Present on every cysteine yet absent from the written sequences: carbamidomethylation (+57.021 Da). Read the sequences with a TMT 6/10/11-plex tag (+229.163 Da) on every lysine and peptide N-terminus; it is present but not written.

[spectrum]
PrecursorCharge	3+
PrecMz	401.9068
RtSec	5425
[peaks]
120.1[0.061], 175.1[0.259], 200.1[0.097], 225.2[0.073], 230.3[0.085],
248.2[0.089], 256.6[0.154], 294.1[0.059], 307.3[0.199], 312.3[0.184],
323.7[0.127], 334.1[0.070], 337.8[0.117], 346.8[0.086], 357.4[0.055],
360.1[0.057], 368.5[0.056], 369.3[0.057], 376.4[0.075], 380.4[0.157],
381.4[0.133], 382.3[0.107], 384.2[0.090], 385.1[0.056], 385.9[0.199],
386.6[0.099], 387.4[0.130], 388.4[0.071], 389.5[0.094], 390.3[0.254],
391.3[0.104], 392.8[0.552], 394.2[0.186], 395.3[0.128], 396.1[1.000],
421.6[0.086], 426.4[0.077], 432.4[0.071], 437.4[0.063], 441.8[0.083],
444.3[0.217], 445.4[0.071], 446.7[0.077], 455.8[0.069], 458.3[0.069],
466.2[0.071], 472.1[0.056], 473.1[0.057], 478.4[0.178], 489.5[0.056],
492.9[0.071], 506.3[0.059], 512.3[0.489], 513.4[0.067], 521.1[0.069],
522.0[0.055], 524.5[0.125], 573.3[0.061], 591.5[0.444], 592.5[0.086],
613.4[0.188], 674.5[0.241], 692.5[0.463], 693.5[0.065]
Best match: ITFTLSHR
Estimated confidence: 99%
Also possible: none found
Mods: only the fixed ones
Share of listed intensity explained: 49%
Backbone bonds with an ion: 5 of 7
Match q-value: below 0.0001
Source protein: Adhesion G protein-coupled receptor L4 (ADGRL4, Q9HBW9)
Species: Homo sapiens
Precursor neutral mass: 1202.699 Da
Order taken from the database: I1-T2, L5-S6
Marked peaks:
- 120.1: Imm-F
- 175.1: y1
- 256.6: y4++
- 307.3: y5++
- 312.3: y2
- 337.8: b4-H2O++
- 346.8: b4++
- 396.1: prec-H2O+++
- 426.4: b2-H2O
- 444.3: b2
- 445.4: b2 isotope
- 512.3: y4
- 513.4: y4 isotope
- 591.5: b3
- 592.5: b3 isotope
- 613.4: y5
- 674.5: b4-H2O
- 692.5: b4
- 693.5: b4 isotope

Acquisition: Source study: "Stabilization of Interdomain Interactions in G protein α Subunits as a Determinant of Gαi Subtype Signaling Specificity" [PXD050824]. The sample material stems from Homo sapiens. Enzyme: trypsin. MS/MS on Orbitrap Fusion, fragmentation by CID. Fragment masses are of low resolution, good to about 0.5 m/z.